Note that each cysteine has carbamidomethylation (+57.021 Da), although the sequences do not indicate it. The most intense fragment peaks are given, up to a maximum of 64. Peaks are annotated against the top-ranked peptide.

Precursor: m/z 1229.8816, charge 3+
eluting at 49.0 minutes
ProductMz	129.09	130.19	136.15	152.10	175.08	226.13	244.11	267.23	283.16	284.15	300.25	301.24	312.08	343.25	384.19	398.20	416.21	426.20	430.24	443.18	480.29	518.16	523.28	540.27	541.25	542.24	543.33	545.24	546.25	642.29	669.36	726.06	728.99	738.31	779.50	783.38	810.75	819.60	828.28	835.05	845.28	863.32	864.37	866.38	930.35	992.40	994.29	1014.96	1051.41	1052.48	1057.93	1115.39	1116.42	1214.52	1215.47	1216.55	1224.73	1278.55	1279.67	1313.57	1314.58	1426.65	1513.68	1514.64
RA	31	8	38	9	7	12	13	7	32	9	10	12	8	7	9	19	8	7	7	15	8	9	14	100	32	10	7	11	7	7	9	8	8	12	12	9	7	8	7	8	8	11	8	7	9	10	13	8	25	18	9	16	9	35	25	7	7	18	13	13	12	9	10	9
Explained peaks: 175.08 (y1 +R) | 443.18 (y4 +PGN) | 540.27 (y5 +P) | 669.36 (y6 +E) | 783.38 (y7 +N) | 930.35 (y8 +M(+15.99)) | 1115.39 (y10 +GQ) | 1278.55 (y11 +Y) | 1224.73 (y22^2) | 301.24 (b3 +EGN) | 416.21 (b4 +D) | 863.32 (b7 +FYH) | 992.40 (b8 +E) | 828.28 (b14^2) | 426.20 (y4-17) | 523.28 (y5-17) | 283.16 (b3-18) | 398.20 (b4-18) | 545.24 (b5-18) | 845.28 (b7-18) | 136.15 (Y immonium) | 541.25 (y5 13C) | 1116.42 (y10 13C) | 1279.67 (y11 13C)
Rank 1: EGNDFYHEM(+15.99)TDSNVIDKVSLVYGQM(+15.99)NEPPGNR (highly likely)
Chemical formula: C156H235N43O57S2; Calculated mass: 3686.6253 Da; Intensity explained: 48%; Cleavages seen: 14 of 31; Protein match: ATP synthase subunit beta (atpD, P0ABB6); Residues: 186-217; Species: Escherichia coli; Precursor neutral mass: 3686.623 Da

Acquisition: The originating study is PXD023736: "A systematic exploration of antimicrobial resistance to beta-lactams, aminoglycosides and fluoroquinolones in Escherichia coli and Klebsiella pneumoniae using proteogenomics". Species: Escherichia coli. Sample conditions: material: cell pellet; medium: Mueller-Hinton II broth; time: overnight culture. Protein digestion was performed with trypsin. Spectra from Orbitrap Fusion Lumos, fragmentation method HCD. Fragment m/z values are accurate only to about 0.5.